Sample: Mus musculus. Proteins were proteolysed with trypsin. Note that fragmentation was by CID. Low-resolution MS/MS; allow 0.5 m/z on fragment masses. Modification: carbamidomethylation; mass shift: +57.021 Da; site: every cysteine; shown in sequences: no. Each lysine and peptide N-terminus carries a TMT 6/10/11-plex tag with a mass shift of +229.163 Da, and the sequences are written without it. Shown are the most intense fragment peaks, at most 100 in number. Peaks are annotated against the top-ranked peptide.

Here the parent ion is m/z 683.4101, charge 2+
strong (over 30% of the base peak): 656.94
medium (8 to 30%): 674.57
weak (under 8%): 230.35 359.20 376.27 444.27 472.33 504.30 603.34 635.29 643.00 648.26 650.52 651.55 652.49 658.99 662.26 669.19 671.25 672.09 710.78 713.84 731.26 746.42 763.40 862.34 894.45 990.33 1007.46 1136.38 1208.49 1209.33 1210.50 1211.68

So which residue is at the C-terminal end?
Lysine [K].

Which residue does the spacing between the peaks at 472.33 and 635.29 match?
It works out to 162.96, which fits tyrosine (Y) (residue mass 163.06).

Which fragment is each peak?
- y1 +K, 376.27
- y2 +Q, 504.30
- y3 +V, 603.34
- y4 +Q, 731.26
- y5 +Y, 894.45
- y6 +I, 1007.46
- b2 +EI, 472.33
- b3 +Y, 635.29
- b4 +Q, 763.40
- b5 +V, 862.34
- a2, 444.27
- p-H2O++, 674.57

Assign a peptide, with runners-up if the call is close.
EIYQVQK
Conf.: firm

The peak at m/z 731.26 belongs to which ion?
At m/z 731.26 the ion is y4, which denotes the last 4 residues (QVQK), charge 1+.

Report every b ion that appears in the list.
b2, b3, b4 and b5.